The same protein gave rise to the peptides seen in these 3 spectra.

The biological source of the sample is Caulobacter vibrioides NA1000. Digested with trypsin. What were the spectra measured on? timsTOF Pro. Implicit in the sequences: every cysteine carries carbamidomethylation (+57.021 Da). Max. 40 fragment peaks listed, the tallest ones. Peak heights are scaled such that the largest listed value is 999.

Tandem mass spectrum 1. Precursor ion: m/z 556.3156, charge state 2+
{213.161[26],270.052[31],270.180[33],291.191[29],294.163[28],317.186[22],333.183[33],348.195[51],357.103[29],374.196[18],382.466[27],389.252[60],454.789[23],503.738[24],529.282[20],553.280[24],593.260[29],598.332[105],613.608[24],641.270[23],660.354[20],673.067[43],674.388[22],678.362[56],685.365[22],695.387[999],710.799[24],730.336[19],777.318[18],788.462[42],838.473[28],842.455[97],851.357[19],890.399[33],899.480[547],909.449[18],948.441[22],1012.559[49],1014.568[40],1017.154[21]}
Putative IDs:
1) VLGFPYIFR	99%
Ion assignments: 213.16 b2 | 270.18 b3 | 348.20 y5++ | 598.33 y4 | 678.36 y5-NH3 | 695.39 y5 | 842.46 y6 | 899.48 y7 | 1012.56 y8

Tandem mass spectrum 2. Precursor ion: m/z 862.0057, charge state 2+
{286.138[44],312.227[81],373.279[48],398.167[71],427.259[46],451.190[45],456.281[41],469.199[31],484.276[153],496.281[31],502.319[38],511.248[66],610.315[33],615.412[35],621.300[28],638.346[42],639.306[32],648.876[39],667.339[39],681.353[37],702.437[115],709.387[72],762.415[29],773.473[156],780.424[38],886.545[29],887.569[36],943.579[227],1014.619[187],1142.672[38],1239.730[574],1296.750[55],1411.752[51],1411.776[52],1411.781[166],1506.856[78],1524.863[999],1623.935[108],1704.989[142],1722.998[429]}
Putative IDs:
1) VVLN(deam)GPGAAGIASLELIK	99%
Ion assignments: 286.14 internal LN(deam)G | 312.23 b3 | 373.28 y3 | 427.26 b4 | 456.28 a5 | 484.28 b5 | 502.32 y4 | 615.41 y5 | 638.35 b7 | 648.88 y14++ | 702.44 y6 | 709.39 b8 | 762.42 b9-H2O | 773.47 y7 | 780.42 b9 | 886.55 y8 | 943.58 y9 | 1014.62 y10 | 1142.67 y12 | 1239.73 y13 | 1296.75 y14 | 1411.78 y15 | 1506.86 y16-H2O | 1524.86 y16 | 1623.94 y17 | 1723.00 precursor

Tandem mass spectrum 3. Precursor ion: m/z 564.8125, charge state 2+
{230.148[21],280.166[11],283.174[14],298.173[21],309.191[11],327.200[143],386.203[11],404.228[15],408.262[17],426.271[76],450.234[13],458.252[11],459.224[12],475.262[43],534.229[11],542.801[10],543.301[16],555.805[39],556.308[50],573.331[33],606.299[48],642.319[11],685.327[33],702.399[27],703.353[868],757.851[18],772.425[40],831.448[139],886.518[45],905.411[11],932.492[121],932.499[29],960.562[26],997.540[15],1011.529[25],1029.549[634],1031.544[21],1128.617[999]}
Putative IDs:
1) VPTKPMATQR	99%
Ion assignments: 230.15 internal TK | 280.17 b3-H2O | 298.17 b3 | 309.19 internal PTK-H2O | 327.20 internal PTK | 404.23 y3 | 408.26 b4-H2O | 426.27 b4 | 475.26 y4 | 555.81 precursor-H2O++ | 556.31 precursor-H2O++ iso1 | 606.30 y5 | 703.35 y6 | 831.45 y7 | 932.50 y8 | 1011.53 y9-H2O | 1029.55 y9 | 1128.62 precursor

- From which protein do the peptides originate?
  NADP-dependent malic enzyme (CCNA_03663, A0A0H3CFK2).

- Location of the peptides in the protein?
  VPTKPMATQR (34-43), VVLNGPGAAGIASLELIK (200-217), VLGFPYIFR (330-338).

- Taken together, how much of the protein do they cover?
  A total of 37 of 766 residues (5%).